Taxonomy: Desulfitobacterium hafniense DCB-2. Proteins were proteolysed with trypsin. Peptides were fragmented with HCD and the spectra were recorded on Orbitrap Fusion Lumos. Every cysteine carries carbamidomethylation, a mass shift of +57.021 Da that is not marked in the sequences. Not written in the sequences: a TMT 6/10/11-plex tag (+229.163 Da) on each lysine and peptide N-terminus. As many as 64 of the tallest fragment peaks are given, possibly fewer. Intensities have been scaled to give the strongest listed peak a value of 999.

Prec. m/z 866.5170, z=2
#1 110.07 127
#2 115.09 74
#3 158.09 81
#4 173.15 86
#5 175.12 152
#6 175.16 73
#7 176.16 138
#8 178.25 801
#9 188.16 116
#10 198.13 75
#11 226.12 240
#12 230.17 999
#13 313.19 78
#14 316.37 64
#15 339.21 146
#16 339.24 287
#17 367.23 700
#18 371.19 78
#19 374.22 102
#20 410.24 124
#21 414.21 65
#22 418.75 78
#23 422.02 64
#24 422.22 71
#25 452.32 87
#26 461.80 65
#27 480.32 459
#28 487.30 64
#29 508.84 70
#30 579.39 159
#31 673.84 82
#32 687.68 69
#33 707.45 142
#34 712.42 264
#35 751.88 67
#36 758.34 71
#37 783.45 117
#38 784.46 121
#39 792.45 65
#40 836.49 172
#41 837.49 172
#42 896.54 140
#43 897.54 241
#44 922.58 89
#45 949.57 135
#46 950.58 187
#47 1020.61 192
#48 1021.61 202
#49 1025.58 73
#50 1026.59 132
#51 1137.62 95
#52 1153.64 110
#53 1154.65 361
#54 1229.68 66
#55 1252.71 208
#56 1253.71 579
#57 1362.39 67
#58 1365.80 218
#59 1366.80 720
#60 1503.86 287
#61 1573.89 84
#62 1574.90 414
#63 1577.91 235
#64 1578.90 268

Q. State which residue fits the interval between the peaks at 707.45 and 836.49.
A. The distance between the peaks is 129.04, which fits the residue mass of glutamate (E), 129.04.

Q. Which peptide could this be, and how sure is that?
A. HLVQELAPQLAGAR - 99%

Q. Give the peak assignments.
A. 110.07 [imm H], 158.09 [y1-NH3], 175.12 [y1], 230.17 [tag ion], 313.19 [internal QLA], 339.21 [internal PQL], 339.24 [a1], 367.23 [b1], 371.19 [internal QEL], 374.22 [y4], 410.24 [internal LAPQ], 452.32 [a2], 480.32 [b2], 487.30 [y5], 579.39 [b3], 707.45 [b4], 712.42 [y7], 783.45 [y8], 836.49 [b5], 837.49 [b5 iso1], 896.54 [y9], 949.57 [b6], 1020.61 [b7], 1021.61 [b7 iso1], 1025.58 [y10], 1153.64 [y11], 1252.71 [y12], 1365.80 [y13]